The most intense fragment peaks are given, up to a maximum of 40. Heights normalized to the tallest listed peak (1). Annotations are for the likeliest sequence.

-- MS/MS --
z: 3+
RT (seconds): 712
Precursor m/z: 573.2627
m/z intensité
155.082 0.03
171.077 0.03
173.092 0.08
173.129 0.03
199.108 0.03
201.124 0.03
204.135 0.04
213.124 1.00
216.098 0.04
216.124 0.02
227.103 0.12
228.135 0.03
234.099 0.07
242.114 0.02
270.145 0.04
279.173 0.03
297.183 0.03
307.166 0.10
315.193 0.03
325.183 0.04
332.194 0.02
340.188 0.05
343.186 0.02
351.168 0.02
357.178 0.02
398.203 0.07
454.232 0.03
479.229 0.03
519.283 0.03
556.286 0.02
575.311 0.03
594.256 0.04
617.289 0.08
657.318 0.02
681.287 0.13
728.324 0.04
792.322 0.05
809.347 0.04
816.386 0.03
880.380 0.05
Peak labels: y2 (204.135) | y3 (332.194) | y4 (479.229) | y5 (594.256) | y6 (681.287) | y7 (809.347) | y8 (880.380) | b2 (173.092) | y6-CH4SO (617.289) | y7-NH3 (792.322) | y8-CH4SO (816.386) | b2-H2O (155.082) | b3-H2O (242.114) | b8-H2O (657.318) | internal TGG (216.098)
Best candidate: ATSTVTGGYAQSDM(+15.99)QGK, high, 99%
Formula: C69H112N20O29S
Calculated mass: 1716.7625 Da
Error: +2.2 ppm
Intensity explained: 27%
Bonds covered: 8 of 16
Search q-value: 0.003
Specificity: one end was not made by the enzyme

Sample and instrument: Proteolytic enzyme: trypsin. These are HCD spectra acquired on Orbitrap Exploris 240.